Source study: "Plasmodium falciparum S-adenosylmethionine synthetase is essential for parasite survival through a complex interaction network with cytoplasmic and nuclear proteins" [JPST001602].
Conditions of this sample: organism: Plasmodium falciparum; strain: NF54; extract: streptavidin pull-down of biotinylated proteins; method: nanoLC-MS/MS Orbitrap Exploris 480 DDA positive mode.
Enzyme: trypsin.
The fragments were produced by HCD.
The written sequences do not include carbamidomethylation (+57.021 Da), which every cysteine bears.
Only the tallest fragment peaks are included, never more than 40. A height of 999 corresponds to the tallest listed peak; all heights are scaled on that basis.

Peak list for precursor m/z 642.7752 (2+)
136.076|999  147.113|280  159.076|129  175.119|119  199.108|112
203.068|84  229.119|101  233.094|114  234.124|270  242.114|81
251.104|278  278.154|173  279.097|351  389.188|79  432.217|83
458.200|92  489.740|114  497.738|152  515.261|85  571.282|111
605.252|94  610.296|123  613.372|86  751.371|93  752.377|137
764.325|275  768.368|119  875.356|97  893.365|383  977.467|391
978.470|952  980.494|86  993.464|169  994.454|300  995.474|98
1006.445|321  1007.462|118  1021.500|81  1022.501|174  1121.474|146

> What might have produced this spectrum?
YDIENNEEMK - 99%

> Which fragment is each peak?
136.08: imm. Y
893.37: y7
279.10: b2
1006.45: y8
147.11: y1
251.10: a2
764.33: y6
278.15: y2
1121.47: y9
229.12: internal-DI
875.36: y7-18
389.19: y3-18

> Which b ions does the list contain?
b2.

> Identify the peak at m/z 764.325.
Assignment for m/z 764.325: y6, i.e. the last 6 residues (NNEEMK), charge 1+.

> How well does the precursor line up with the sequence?
The computed m/z is 642.7743; the error is therefore +1.5 ppm.